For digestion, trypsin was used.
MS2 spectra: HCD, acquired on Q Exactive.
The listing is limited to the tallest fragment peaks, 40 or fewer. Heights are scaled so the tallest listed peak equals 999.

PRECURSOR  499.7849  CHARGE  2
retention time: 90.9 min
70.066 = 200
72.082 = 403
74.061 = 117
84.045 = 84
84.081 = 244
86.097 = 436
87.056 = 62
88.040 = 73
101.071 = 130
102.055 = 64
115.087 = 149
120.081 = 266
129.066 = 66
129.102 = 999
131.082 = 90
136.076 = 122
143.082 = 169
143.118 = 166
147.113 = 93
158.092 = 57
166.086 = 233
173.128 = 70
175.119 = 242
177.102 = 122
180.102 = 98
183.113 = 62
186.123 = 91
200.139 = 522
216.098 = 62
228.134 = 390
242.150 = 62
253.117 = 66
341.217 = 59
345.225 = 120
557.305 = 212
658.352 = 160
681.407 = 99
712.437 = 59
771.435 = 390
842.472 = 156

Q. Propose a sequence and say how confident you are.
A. [Carbamidomethyl]-VALTPDAVR (85%)

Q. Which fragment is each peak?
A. 70.066 [immonium P], 72.082 [immonium V], 74.061 [immonium T], 86.097 [immonium L/I], 88.040 [immonium D], 129.102 [a_1], 158.092 [y_1-17], 175.119 [y_1], 200.139 [a_2], 228.134 [b_2], 341.217 [b_3], 345.225 [y_3], 557.305 [y_5], 658.352 [y_6], 771.435 [y_7], 842.472 [y_8]

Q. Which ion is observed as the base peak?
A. Peak at m/z 129.102, assigned a_1: the first residue (V), charge 1+, minus CO.

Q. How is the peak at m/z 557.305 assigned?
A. m/z 557.305 is assigned as y_5, that is, the last 5 residues (PDAVR), charge 1+.